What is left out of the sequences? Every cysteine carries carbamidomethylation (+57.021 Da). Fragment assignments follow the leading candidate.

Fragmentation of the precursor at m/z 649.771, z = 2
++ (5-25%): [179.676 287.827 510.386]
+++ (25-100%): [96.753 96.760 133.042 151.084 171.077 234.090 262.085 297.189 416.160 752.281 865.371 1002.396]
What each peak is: 752.281 [y6], 865.371 [y7 +I], 262.085 [b2 +CT], 416.160 [b4-H2O], 133.042 [a1], 234.090 [a2]
First choice: CTTAICDNSEK
Est. probability: 90%
Formula: C49H83N15O22S2
Matched intensity: 41%
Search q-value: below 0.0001
Source protein: Long-chain-fatty-acid--CoA ligase (TRIADDRAFT_50825, B3S7J0)
Position in protein: 148-158
Precursor neutral mass: 1297.527 Da
Stretches of unproven order: C1-T2, T3-A4, C6-K11

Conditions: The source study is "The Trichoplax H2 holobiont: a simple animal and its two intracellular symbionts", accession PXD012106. The analysed material came from Trichoplax sp. H2. Proteins were digested with trypsin. MS/MS on Q Exactive, fragmentation by HCD.